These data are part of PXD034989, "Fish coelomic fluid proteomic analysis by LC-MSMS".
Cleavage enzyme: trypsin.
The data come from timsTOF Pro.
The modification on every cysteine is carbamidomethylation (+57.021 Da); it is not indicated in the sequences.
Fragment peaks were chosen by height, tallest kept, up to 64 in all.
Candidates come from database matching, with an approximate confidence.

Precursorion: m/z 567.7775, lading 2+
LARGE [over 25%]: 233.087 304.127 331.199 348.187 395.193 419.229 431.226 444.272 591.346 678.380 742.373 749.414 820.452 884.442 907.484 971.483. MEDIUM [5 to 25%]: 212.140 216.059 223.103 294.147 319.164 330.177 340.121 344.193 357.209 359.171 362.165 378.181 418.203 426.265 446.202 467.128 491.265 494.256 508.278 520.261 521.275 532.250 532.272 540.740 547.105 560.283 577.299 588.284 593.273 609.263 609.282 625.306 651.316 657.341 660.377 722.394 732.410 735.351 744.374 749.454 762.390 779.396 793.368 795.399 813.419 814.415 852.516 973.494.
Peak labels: 294.147 (y_2), 395.193 (y_3), 508.278 (y_4), 742.373 (y_6), 813.419 (y_7), 884.442 (y_8), 971.483 (y_9), 331.199 (y_3-CH4SO), 591.346 (y_5-CH4SO), 678.380 (y_6-CH4SO), 749.414 (y_7-CH4SO), 795.399 (y_7-H2O), 820.452 (y_8-CH4SO), 907.484 (y_9-CH4SO), 304.127 (b_3-H2O), 609.263 (b_6-H2O), 419.229 (int(ASFL)), 814.415 (y_7 13C)
Possible identities: {"YSAASFLTM[Oxidation]K": "99%"}
Mods: oxidation on M9
Monoisotopic mass: 1133.5427 Da
Explained intensity: 52%
Measured neutral mass: 1133.540 Da